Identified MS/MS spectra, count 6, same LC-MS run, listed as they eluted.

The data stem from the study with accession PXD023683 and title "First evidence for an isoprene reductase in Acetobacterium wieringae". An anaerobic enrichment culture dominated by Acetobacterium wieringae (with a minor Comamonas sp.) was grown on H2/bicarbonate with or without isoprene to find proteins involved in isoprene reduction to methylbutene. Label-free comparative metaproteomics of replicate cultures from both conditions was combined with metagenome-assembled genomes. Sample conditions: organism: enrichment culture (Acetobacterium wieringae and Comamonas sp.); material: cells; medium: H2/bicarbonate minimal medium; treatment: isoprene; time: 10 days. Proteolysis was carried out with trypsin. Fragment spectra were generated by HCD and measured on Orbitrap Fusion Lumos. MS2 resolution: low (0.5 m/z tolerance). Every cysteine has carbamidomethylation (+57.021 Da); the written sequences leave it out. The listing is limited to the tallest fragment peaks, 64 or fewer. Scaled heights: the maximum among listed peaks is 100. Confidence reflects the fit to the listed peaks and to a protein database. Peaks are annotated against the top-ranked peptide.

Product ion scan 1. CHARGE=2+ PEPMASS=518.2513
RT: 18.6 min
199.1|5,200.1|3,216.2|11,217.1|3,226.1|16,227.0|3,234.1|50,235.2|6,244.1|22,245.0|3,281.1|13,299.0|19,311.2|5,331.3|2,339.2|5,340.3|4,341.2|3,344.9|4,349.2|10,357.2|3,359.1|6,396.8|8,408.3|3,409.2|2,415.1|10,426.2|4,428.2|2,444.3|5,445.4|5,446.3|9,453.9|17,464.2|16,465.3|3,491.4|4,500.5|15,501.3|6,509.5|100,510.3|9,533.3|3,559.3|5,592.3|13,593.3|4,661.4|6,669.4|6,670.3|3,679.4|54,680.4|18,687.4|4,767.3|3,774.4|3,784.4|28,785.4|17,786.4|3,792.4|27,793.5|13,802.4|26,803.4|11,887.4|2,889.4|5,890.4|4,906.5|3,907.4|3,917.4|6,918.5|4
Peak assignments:
234.1,y2 +SK
349.2,y3 +D
464.2,y4 +D
592.3,y5 +K
679.4,y6 +S
792.4,y7 +L
396.8,y7^2
906.5,y8 +N
453.9,y8^2
244.1,b2 +EN
357.2,b3 +L
444.3,b4 +S
687.4,b6 +KD
802.4,b7 +D
446.3,y4-H2O
661.4,y6-H2O
226.1,b2-H2O
339.2,b3-H2O
426.2,b4-H2O
669.4,b6-H2O
784.4,b7-H2O
216.2,a2 or y2-H2O
509.5,precursor-H2O^2
465.3,y4+i
593.3,y5+i
680.4,y6+i
793.5,y7+i
803.4,b7+i
Proposed peptide: ENLSKDDSK
Estimated probability: 99%
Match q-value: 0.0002

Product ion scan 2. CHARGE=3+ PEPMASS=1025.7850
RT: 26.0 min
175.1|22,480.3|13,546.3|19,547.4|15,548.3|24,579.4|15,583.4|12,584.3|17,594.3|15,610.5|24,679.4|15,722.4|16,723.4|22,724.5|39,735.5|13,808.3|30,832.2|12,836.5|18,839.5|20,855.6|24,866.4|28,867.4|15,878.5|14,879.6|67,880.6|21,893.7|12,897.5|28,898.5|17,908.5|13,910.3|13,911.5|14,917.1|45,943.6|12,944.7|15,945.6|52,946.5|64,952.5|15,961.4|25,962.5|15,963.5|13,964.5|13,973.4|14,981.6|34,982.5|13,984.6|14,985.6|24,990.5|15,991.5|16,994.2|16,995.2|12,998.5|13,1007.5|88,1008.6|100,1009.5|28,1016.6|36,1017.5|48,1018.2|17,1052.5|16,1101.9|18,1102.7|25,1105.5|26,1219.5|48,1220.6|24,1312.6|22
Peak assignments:
175.1,y1 +R
735.5,y6
836.5,y7 +T
1008.6,y9 +GD
1219.5,y12 +PGG
610.5,y12^2
917.1,y19^2
981.6,y20^2 +E
1101.9,y23^2 +PGS
990.5,y9-H2O
991.5,y9-NH3
1105.5,y11-NH3
584.3,b7-H2O
952.5,b11-H2O
1312.6,a15
1220.6,y12+i
Proposed peptide: SAPTSTGGTIPGSEPGNGNSSPGGGDTQTDTDR
Estimated probability: 90%
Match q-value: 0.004

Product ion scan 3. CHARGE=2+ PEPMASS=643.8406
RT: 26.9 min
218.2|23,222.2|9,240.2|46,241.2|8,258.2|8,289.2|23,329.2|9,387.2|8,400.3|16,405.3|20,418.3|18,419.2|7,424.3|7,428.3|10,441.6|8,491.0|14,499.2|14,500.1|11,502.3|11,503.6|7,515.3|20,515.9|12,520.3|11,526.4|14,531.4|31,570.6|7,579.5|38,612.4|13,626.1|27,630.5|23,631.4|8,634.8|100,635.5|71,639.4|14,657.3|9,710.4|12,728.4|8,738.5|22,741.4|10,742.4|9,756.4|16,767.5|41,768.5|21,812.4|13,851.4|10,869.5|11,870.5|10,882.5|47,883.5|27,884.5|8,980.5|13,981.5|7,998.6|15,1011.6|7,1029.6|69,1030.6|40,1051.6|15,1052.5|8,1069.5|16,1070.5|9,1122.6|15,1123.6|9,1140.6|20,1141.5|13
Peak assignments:
218.2,y2 +AK
289.2,y3 +A
418.3,y4 +E
531.4,y5 +L
630.5,y6 +V
767.5,y7 +H
882.5,y8 +D
1029.6,y9 +F
515.3,y9^2
579.5,y10^2 +K
258.2,b2 +EK
405.3,b3 +F
520.3,b4 +D
657.3,b5 +H
329.2,b5^2
756.4,b6 +V
869.5,b7 +L
998.6,b8 +E
1069.5,b9 +A
1140.6,b10 +A
400.3,y4-H2O
612.4,y6-H2O
1011.6,y9-H2O
570.6,y10-H2O^2
240.2,b2-H2O
387.2,b3-H2O
502.3,b4-H2O
639.4,b5-H2O
738.5,b6-H2O
851.4,b7-H2O
980.5,b8-H2O
1051.6,b9-H2O
1122.6,b10-H2O
728.4,a6
634.8,precursor-H2O^2
631.4,y6+i
768.5,y7+i
883.5,y8+i
1030.6,y9+i
1070.5,b9+i
1141.5,b10+i
Proposed peptide: EKFDHVLEAAK
Estimated probability: 99%
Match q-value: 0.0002

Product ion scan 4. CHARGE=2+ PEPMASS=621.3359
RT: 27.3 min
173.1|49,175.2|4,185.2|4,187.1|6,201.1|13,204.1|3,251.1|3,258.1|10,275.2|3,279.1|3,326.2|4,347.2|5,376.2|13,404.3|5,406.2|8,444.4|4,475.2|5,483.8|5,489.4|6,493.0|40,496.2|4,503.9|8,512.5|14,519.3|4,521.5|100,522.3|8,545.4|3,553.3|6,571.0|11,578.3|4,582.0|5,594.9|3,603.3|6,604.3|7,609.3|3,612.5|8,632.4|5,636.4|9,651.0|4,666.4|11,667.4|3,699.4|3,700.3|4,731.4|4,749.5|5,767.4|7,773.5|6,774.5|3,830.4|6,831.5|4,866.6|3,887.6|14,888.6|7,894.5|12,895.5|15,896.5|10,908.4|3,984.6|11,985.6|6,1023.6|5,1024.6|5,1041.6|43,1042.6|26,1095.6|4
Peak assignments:
275.2,y2 +QK
376.2,y3 +T
489.4,y4 +L
636.4,y5 +F
773.5,y6 +H
887.6,y8 +GG
444.4,y8^2
984.6,y9 +P
493.0,y9^2
1041.6,y10 +G
521.5,y10^2
571.0,y11^2 +V
201.1,b2 +TV
258.1,b3 +G
866.6,b9
1095.6,b11 +TQ
1023.6,y10-H2O
1024.6,y10-NH3
512.5,y10-H2O^2
173.1,a2
578.3,a7
612.5,precursor-H2O^2
774.5,y6+i
888.6,y8+i
985.6,y9+i
1042.6,y10+i
Proposed peptide: TVGPGGHFLTQK
Estimated probability: 99%
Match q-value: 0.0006

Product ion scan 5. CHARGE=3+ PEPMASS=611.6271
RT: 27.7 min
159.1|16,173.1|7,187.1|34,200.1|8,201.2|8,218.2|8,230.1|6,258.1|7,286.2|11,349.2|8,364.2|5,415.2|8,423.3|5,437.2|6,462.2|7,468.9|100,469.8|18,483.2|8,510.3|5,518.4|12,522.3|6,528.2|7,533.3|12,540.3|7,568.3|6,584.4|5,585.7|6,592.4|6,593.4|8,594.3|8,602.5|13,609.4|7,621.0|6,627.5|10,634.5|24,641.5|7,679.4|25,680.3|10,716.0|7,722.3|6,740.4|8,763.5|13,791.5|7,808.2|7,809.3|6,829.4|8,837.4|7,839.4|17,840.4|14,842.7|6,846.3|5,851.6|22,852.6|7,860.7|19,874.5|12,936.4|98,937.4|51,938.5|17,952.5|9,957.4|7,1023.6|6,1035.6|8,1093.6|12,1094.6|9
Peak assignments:
218.2,y2 +AK
349.2,y3 +M
462.2,y4 +L
533.3,y5 +A
634.5,y6 +T
763.5,y7 +E
1093.6,y10 +SDQ
716.0,y13^2 +HTV
860.7,y16^2 +SDS
540.3,b5
740.4,b7 +TV
874.5,y8-NH3
437.2,y8-H2O^2
851.6,y16-H2O^2
522.3,b5-H2O
722.3,b7-H2O
173.1,a2
1094.6,y10+i
Proposed peptide: ISDSHTVSDQETALMAK
Estimated probability: 99%
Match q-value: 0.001

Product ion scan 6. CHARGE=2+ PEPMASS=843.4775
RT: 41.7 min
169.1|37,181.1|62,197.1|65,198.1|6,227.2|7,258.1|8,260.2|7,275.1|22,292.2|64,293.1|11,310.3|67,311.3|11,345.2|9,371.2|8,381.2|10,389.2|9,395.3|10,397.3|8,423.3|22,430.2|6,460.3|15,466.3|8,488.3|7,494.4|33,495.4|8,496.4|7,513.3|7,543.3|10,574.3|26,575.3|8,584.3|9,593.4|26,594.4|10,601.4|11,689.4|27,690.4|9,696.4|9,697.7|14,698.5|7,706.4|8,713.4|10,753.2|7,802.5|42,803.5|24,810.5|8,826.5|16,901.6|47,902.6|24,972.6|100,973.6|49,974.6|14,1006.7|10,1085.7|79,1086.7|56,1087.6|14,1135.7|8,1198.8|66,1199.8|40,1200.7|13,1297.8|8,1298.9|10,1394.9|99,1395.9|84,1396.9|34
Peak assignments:
260.2,y2 +IK
460.3,y4 +AE
574.3,y5 +N
689.4,y6 +D
802.5,y7 +I
901.6,y8 +V
972.6,y9 +A
1085.7,y10 +I
543.3,y10^2
1198.8,y11 +I
1394.9,y13 +PV
292.2,b2 +YQ
488.3,b4 +PV
601.4,b5 +I
753.2,y14-H2O^2
275.1,b2-NH3
584.3,b5-NH3
696.4,b6-H2O
371.2,b3-H2O or y3-H2O
389.2,b3 or y3
575.3,y5+i
690.4,y6+i
803.5,y7+i
902.6,y8+i
973.6,y9+i
1086.7,y10+i
1199.8,y11+i
1395.9,y13+i
Proposed peptide: YQPVIIAVIDNAEIK
Estimated probability: 99%
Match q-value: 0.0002